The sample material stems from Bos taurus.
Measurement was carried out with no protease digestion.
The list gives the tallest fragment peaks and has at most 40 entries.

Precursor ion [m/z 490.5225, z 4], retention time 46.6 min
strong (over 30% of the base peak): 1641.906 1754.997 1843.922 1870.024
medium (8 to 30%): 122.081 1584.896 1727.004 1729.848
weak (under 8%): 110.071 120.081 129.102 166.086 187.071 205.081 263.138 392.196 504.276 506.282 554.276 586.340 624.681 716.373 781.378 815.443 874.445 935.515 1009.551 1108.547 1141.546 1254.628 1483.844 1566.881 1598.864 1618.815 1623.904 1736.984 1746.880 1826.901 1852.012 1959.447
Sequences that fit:
1. (pyro)-QGNRIRSITKKAFTGLDA (confidence 0.90)
Calculated monoisotopic mass: 1958.0698 Da
Precursor error: -4.5 ppm
Bonds covered: 6 of 17
Protein match: Leucine rich repeats and immunoglobulin like domains 3 (LRIG3, A0AAA9SF70)
Location: 517-534
Organism: Bos taurus
Stretches of unproven order: Q1-T9, K10-F13
Peak annotations:
- imm F, 120.081
- y2-H2O, 187.071
- y2, 205.081
- b17(2+), 935.515
- b9, 1009.551
- b13, 1483.844
- b14-H2O, 1566.881
- b14, 1584.896
- b15-H2O, 1623.904
- b15, 1641.906
- a16, 1727.004
- b16-H2O, 1736.984
- b16, 1754.997
- b17-H2O, 1852.012
- b17, 1870.024